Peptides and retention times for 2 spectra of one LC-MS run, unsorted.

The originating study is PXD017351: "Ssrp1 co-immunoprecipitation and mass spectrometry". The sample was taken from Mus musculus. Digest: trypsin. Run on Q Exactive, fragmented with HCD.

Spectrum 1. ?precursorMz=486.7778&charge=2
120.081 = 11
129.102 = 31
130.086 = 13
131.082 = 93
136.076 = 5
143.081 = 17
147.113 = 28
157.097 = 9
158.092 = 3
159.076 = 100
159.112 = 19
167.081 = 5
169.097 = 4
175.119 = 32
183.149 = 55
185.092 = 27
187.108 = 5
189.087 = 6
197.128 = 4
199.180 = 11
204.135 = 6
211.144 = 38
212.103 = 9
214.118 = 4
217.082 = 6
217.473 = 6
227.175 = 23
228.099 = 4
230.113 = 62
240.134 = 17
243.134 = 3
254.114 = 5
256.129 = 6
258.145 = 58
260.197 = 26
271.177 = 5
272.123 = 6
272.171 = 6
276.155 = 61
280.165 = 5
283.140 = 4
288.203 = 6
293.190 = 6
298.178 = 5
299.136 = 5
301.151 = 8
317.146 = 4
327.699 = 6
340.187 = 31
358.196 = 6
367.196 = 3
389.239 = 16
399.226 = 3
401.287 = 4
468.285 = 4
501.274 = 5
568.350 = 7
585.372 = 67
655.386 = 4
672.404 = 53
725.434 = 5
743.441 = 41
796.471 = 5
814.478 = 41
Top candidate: SAAASPSLIR (0.99)
Peak assignments: 159.076 b2, 131.082 a2, 585.372 y5, 230.113 b3, 672.404 y6, 743.441 y7, 814.478 y8, 175.119 y1, 185.092 internal SP, 227.175 internal LI, 143.081 internal AA, 199.180 internal LI-CO, 157.097 internal SP-CO, 212.103 b3-H2O, 301.151 b4, 568.350 y5-NH3, 327.699 y6-H2O²⁺, 293.190 y5²⁺, 272.123 internal SPS, 288.203 y2, 256.129 internal ASP, 167.081 internal SP-H2O, 298.178 internal PSL, 254.114 internal SPS-H2O, 725.434 y7-H2O, 796.471 y8-H2O, 271.177 y2-NH3, 280.165 internal PSL-H2O, 401.287 y3, 214.118 internal AAA, 283.140 b4-H2O, 399.226 y8-NH3²⁺, 158.092 y1-NH3
Eluted at 20.2 min

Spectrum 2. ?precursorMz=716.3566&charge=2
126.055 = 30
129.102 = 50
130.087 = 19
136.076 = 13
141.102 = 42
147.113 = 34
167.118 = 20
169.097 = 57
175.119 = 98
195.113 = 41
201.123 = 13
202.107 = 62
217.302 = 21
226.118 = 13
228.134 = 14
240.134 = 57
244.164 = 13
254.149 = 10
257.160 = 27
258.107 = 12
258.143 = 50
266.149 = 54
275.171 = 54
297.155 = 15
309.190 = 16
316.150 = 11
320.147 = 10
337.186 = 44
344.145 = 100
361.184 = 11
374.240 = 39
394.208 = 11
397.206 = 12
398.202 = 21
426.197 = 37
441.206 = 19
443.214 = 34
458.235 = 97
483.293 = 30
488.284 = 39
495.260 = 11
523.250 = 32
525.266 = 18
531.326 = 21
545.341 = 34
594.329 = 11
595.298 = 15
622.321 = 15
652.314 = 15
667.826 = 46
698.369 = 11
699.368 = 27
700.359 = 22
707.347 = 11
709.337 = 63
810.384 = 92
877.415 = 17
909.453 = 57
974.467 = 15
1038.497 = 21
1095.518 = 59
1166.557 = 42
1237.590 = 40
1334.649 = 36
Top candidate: PPAAGEVTGGHPGER (0.99)
Peak assignments: 175.119 y1, 458.235 y4, 810.384 y8, 709.337 y7, 1095.518 y11, 169.097 internal PA, 240.134 internal PAA, 909.453 y9, 266.149 b3, 258.143 internal VTG, 667.826 y14²⁺, 337.186 b4, 1166.557 y12, 141.102 internal PA-CO, 195.113 b2, 1237.590 y13, 426.197 internal PAAGE, 1334.649 y14, 523.250 b6, 1038.497 y10, 167.118 a2, 441.206 y4-NH3, 525.266 internal PAAGEV, 309.190 a4, 622.321 b7, 974.467 b11, 297.155 internal PAAG, 652.314 y6, 595.298 y5, 201.123 internal VT, 258.107 internal AGE, 394.208 b5, 361.184 y3, 707.347 prec-H2O²⁺
Eluted at 14.3 min